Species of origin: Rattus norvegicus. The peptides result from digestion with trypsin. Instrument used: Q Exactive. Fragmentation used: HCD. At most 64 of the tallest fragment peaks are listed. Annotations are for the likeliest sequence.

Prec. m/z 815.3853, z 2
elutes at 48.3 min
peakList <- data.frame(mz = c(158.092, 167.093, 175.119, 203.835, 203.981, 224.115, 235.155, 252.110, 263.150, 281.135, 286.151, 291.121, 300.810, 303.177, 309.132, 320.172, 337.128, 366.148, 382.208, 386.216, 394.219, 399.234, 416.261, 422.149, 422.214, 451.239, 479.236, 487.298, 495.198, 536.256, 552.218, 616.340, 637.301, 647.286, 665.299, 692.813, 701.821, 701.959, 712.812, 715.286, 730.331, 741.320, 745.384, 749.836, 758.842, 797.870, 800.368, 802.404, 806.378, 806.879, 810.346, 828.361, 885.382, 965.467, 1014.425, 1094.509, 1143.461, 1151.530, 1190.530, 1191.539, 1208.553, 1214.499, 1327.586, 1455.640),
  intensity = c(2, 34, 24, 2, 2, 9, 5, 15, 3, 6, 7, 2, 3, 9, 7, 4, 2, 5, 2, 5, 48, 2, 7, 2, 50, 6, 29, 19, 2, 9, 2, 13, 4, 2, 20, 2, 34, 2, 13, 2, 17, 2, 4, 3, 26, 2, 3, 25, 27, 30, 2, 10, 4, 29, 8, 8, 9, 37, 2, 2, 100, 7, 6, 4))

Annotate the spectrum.
* 175.119 = y1 +R
* 303.177 = y2 +Q
* 416.261 = y3 +L
* 487.298 = y4 +A
* 616.340 = y5 +E
* 745.384 = y6 +E
* 802.404 = y7 +G
* 965.467 = y8 +Y
* 1094.509 = y9 +E
* 1151.530 = y10 +G
* 1208.553 = y11 +G
* 701.821 = y12^2 +H(+57.02)
* 730.331 = y13^2 +G
* 758.842 = y14^2 +G
* 422.214 = b4
* 479.236 = b5 +G
* 536.256 = b6 +G
* 665.299 = b7 +E
* 828.361 = b8 +Y
* 885.382 = b9 +G
* 1014.425 = b10 +E
* 1143.461 = b11 +E
* 1214.499 = b12 +A
* 1327.586 = b13 +L
* 1455.640 = b14 +Q
* 158.092 = y1-NH3
* 286.151 = y2-NH3
* 399.234 = y3-NH3
* 692.813 = y12-H2O^2
* 749.836 = y14-H2O^2
* 647.286 = b7-H2O
* 810.346 = b8-H2O
* 394.219 = a4
* 451.239 = a5
* 637.301 = a7
* 800.368 = a8
* 806.378 = p-H2O^2
* 224.115 = internal GH(+57.02)-CO
* 252.110 = internal GH(+57.02)
* 309.132 = internal GGH(+57.02)
* 366.148 = internal GGH(+57.02)G
* 806.879 = p-H2O^2 M+1

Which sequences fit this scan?
- IGGH(+57.02)GGEYGEEALQR	0.85
- another sequence or form	0.15

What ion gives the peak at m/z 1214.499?
You are looking at b12 at m/z 1214.499, which corresponds to the first 12 residues (IGGHGGEYGEEA), charge 1+.

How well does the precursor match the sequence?
Calculation gives m/z 815.3844, hence an error of +1.1 ppm.

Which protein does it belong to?
Hemoglobin subunit alpha-1/2 (Hba1, P01946), residues 18 to 32 (other genes whose proteins hold it: 4).